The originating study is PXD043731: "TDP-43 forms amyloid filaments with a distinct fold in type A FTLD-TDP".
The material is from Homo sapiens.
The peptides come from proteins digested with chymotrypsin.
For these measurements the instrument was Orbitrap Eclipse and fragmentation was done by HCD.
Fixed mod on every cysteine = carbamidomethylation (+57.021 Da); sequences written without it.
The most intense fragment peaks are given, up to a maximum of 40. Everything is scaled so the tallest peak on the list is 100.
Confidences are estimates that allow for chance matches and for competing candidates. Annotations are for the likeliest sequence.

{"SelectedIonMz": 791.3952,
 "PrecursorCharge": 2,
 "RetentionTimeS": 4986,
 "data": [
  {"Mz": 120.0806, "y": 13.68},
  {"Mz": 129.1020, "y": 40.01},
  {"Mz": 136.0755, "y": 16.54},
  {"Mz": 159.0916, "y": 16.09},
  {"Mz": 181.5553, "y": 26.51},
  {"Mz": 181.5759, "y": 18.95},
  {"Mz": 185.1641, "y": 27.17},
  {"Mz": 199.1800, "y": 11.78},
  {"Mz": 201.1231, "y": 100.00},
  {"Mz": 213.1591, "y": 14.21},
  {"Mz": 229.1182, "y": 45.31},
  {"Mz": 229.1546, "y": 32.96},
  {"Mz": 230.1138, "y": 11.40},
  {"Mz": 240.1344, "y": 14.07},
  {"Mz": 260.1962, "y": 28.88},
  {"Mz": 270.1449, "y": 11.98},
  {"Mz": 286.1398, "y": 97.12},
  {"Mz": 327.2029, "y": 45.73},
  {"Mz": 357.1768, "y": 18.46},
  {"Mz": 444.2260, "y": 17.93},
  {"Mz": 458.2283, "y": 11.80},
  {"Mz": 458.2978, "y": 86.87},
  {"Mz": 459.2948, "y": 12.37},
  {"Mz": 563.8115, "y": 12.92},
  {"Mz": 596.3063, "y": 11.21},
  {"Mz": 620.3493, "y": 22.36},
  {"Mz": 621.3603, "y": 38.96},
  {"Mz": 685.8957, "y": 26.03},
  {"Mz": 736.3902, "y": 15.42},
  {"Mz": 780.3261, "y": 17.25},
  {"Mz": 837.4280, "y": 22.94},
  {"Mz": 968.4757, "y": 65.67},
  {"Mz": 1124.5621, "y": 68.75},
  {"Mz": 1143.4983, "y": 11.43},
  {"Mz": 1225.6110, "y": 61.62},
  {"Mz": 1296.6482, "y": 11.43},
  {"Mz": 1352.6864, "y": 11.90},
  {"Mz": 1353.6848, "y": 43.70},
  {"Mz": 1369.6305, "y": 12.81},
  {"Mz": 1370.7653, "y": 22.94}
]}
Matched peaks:
* 136.0755 = imm(Y)
* 201.1231 = a2
* 229.1182 = b2
* 230.1138 = int GAT
* 260.1962 = y2
* 286.1398 = b3
* 327.2029 = int PTK
* 357.1768 = b4
* 458.2283 = b5
* 458.2978 = y4
* 596.3063 = b7-H2O
* 621.3603 = y5
* 736.3902 = y6
* 837.4280 = y7
* 968.4757 = y8
* 1124.5621 = y10
* 1225.6110 = y11
* 1296.6482 = y12
* 1353.6848 = y13
Proposed peptides:
#1 DLGATGVMTDYPTKL, very strong, 99%
Precursor error: +0.2 ppm
Organism: Homo sapiens
Order taken from the database: D1-L2, G6-V7, P12-T13, K14-L15